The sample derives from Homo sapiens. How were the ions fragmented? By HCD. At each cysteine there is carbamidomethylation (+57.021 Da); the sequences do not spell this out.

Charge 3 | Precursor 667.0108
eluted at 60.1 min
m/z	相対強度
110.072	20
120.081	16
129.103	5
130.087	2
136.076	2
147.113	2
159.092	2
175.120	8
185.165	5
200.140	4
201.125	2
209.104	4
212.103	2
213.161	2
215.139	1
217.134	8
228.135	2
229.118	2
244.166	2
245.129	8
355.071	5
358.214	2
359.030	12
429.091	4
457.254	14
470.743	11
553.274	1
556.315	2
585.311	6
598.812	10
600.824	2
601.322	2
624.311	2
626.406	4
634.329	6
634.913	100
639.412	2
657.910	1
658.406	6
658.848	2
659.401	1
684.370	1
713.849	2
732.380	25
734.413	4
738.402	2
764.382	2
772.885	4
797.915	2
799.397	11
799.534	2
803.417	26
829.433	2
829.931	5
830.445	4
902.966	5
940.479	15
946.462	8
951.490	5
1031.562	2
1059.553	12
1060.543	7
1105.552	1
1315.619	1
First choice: PPFLTQDFIHAFQPNAR
Posterior probability: 0.99
Modifications: none; Precursor error: -0.3 ppm; Bonds covered: 14 of 16; From protein: Carbohydrate sulfotransferase 15 (CHST15, Q7LFX5); Position in protein: 370-386; Protein's organism: Homo sapiens; Observed mass: 1998.011 Da; Residues the ladder does not order: P14-A16
What each peak is:
m/z 175.120: y1
m/z 457.254: y4
m/z 585.311: y5
m/z 732.380: y6
m/z 803.417: y7
m/z 940.479: y8
m/z 470.743: y8(2+)
m/z 600.824: y10(2+)
m/z 772.885: y13(2+)
m/z 829.433: y14(2+)
m/z 902.966: y15(2+)
m/z 951.490: y16(2+)
m/z 556.315: b5
m/z 684.370: b6
m/z 799.397: b7
m/z 946.462: b8
m/z 1059.553: b9
m/z 598.812: b10(2+)
m/z 634.329: b11(2+)
m/z 713.849: y12-17(2+)
m/z 764.382: y13-17(2+)
m/z 1031.562: a9
m/z 209.104: int(HA)
m/z 212.103: int(PN)
m/z 215.139: int(LT)
m/z 217.134: int(PF-28)
m/z 245.129: int(PF)
m/z 358.214: int(PFL)
m/z 110.072: immonium H
m/z 120.081: immonium F
m/z 601.322: y10(2+) isotope